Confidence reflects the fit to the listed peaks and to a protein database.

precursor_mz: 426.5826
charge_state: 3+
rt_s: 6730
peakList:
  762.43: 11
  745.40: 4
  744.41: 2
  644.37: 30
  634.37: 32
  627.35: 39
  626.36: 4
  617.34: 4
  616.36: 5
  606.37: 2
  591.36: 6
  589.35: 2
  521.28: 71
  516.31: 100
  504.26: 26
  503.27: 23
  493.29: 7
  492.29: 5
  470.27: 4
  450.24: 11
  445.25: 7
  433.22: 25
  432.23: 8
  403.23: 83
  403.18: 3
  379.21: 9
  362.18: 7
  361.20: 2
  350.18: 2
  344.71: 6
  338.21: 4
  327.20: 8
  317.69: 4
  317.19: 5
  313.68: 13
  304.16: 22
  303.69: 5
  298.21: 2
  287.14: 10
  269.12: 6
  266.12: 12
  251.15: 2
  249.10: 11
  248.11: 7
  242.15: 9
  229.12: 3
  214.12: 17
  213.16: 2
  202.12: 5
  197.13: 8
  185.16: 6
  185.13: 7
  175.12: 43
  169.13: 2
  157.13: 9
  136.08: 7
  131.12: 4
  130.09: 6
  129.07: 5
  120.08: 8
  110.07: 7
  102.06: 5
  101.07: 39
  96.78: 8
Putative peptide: QHLAALQIVER (high)
Mods: none; Elemental formula: C56H96N18O16; Precursor error: +0.6 ppm; Matched intensity: 85%; Observed mass: 1276.726 Da
Peaks accounted for:
* 101.07 = a1
* 102.06 = immonium E
* 110.07 = immonium H
* 157.13 = internal LA-CO
* 175.12 = y1
* 185.13 = internal LA
* 185.16 = internal IV-CO
* 202.12 = y3^2
* 213.16 = internal IV
* 229.12 = internal VE
* 242.15 = internal LQ
* 248.11 = b2-H2O
* 249.10 = b2-NH3
* 251.15 = internal HL
* 266.12 = b2
* 287.14 = y2-NH3
* 304.16 = y2
* 313.68 = y5-H2O^2
* 317.69 = b6^2
* 338.21 = y9^3
* 361.20 = b3-H2O
* 362.18 = b3-NH3
* 379.21 = b3
* 403.23 = y3
* 432.23 = b4-H2O
* 433.22 = b4-NH3
* 450.24 = b4
* 493.29 = a5
* 503.27 = b5-H2O
* 504.26 = b5-NH3
* 516.31 = y4
* 521.28 = b5
* 606.37 = a6
* 616.36 = b6-H2O
* 617.34 = b6-NH3
* 626.36 = y5-H2O
* 627.35 = y5-NH3
* 634.37 = b6
* 644.37 = y5
* 744.41 = b7-H2O
* 745.40 = b7-NH3
* 762.43 = b7

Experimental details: Digest: trypsin. Spectra from Q Exactive, fragmentation method HCD.